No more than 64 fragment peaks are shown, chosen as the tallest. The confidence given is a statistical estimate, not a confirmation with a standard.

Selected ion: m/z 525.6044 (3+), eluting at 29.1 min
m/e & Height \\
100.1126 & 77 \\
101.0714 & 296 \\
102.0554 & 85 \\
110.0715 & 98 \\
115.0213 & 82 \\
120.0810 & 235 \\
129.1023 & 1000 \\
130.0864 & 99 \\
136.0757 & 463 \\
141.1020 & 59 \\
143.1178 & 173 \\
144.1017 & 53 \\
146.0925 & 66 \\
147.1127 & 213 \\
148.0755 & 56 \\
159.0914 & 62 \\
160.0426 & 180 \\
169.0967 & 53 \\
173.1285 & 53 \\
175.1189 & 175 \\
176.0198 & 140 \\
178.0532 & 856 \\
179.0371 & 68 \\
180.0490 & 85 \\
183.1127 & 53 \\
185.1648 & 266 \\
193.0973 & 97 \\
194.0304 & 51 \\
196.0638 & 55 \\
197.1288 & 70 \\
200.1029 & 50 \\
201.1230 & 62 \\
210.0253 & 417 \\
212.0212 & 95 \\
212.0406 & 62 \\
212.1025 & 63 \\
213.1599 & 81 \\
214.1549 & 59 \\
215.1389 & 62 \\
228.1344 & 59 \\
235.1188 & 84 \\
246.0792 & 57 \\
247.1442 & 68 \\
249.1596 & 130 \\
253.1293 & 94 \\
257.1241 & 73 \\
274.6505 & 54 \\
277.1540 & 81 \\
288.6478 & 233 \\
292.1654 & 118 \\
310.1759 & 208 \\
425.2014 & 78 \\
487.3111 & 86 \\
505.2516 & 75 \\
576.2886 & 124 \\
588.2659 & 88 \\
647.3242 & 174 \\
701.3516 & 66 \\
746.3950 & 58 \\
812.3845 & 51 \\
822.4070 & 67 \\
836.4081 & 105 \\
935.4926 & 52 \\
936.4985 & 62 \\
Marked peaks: y1 (147.11); y2 (310.18); y3 (425.20); y4 (588.27); y5 (701.35); b2 (197.13); b4 (505.25); b4^2+ (253.13); b5 (576.29); b5^2+ (288.65); b6 (647.32); b7 (746.40); y1-H2O (129.10); y1-NH3 (130.09); y2-H2O (292.17); y6-NH3 (812.38); int. NAA (257.12); immonium Q (101.07); immonium H (110.07); immonium Y (136.08)
Proposed peptide: VPH[Carbamidomethyl]NAAVQIYDYK (tentative) / [Carbamidomethyl]-VPHNAAVQIYDYK (doubtful)
Observed mass: 1573.791 Da

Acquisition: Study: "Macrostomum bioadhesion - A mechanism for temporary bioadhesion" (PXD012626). Organism: Macrostomum lignano. Sample conditions: strain: DV1; material: adhesive footprints. The proteins underwent trypsin digestion. Which instrument and fragmentation? Q Exactive and HCD.